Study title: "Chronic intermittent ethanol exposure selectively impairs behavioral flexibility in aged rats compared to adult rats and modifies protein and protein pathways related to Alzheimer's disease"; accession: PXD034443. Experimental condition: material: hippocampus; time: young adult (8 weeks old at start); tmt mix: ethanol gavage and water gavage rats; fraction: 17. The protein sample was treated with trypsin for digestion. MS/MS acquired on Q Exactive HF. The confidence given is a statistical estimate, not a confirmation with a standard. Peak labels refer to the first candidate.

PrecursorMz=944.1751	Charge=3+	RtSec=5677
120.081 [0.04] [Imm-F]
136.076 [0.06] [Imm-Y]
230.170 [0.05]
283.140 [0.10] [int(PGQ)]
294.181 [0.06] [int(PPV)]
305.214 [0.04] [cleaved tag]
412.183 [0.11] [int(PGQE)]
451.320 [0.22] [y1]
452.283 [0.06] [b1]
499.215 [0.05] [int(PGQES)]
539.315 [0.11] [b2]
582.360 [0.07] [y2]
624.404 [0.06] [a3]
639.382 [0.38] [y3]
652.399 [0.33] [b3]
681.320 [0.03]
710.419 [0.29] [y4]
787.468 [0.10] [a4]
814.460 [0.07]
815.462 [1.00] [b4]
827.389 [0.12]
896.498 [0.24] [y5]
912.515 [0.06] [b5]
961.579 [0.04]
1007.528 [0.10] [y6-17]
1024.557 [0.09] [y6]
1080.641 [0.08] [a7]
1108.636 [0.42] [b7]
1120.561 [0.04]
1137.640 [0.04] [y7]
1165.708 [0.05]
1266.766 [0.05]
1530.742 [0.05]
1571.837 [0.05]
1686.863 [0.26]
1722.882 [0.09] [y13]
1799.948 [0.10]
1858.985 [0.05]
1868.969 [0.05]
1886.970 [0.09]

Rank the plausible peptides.
[TMTpro]-FSIYPPVPGQESSLQWAGMK[TMTpro] (prob. 0.99)

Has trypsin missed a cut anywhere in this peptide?
Missed sites: 0.